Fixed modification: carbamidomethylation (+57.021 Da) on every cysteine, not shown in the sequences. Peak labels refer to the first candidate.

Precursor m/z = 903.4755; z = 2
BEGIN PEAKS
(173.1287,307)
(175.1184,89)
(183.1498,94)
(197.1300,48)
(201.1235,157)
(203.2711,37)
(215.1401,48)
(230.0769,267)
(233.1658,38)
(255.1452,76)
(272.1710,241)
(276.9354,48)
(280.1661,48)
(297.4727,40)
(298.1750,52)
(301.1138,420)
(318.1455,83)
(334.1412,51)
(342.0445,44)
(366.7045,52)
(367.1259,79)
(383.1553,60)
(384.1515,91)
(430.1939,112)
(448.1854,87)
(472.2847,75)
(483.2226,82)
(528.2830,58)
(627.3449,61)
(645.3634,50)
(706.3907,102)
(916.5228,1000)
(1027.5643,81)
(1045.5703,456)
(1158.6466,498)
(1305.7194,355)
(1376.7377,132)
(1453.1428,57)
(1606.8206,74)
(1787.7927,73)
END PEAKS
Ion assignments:
y1 +R	175.1184
y2 +P	272.1710
y4 +TV	472.2847
y6 +SF	706.3907
y8 +PI	916.5228
y9 +E	1045.5703
y10 +I	1158.6466
y11 +F	1305.7194
y12 +A	1376.7377
b2 +TV	201.1235
b4 +ND	430.1939
y2-NH3	255.1452
y9-H2O	1027.5643
b5-H2O	483.2226
a2	173.1287
internal-VP	197.1300
internal-ND	230.0769
internal-PIS-H2O	280.1661
internal-PIS	298.1750
internal-NDA	301.1138
internal-DAF	334.1412
internal-PISFTV	645.3634
Proposed peptides: {"TVNDAFIEPISFTVPR": "99%"}
Mods: none
Formula: C83H128N20O25
Precursor mass error: +0.3 ppm
Share of listed intensity explained: 81%
Cleavages seen: 10 of 15
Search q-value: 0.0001
Organism: Madurella mycetomatis

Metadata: Organism of origin: Madurella mycetomatis. Experimental condition: strain: MM55; material: mycelia; treatment: iron limitation; time: 7 days; medium: iron-deplete yeast nitrogen base with glucose and glutamine, pH 6.5; extract: SDS lysate, FASP tryptic digest. Cleaved with trypsin. The measurements used Q Exactive as the mass spectrometer and HCD for fragmentation.